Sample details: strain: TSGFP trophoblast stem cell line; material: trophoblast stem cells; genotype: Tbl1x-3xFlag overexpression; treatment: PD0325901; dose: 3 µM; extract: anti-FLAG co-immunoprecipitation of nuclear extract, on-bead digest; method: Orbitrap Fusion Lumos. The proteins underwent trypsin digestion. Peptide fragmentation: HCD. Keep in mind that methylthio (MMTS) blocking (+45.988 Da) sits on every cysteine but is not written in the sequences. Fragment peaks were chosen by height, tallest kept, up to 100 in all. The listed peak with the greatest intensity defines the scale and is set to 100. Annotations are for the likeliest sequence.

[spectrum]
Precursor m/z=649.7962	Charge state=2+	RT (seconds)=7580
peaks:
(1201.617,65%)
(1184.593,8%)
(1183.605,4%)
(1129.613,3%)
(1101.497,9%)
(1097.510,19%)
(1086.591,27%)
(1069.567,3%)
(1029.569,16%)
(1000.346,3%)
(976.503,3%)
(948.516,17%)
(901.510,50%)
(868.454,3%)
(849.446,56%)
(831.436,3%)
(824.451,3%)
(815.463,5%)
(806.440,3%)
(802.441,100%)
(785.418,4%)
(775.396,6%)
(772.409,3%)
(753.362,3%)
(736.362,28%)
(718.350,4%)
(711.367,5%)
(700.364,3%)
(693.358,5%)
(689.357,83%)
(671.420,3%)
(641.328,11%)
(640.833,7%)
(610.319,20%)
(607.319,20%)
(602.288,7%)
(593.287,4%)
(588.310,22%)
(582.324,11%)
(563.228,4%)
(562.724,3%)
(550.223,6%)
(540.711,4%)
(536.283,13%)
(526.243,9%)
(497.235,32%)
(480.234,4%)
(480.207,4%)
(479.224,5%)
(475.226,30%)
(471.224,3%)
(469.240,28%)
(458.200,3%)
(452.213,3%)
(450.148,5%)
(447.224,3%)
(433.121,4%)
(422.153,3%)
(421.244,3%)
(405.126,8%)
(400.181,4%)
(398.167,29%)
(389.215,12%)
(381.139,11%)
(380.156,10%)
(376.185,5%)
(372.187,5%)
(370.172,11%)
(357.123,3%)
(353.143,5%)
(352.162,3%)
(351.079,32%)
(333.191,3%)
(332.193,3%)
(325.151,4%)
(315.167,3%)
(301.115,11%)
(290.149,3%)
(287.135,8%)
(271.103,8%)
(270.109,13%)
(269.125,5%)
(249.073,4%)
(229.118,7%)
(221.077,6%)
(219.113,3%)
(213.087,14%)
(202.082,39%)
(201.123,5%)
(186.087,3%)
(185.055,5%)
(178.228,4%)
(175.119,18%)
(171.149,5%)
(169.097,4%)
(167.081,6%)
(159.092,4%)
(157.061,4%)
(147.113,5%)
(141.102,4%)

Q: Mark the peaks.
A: y1 147.113; y3 332.193; y4 389.215; y5 536.283; y6 607.319; y7 736.362; y8 849.446; y9 948.516; y10 1097.510; b2 202.082; b3 351.079; b4 450.148; b5 563.228; y2-NH3 201.123; y3-NH3 315.167; y4-NH3 372.187; y7-H2O 718.350; y8-H2O 831.436; b2-NH3 185.055; b4-NH3 433.121; a4 422.153

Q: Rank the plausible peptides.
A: SNCVLEAFGNAK
ID confidence: very strong, 99%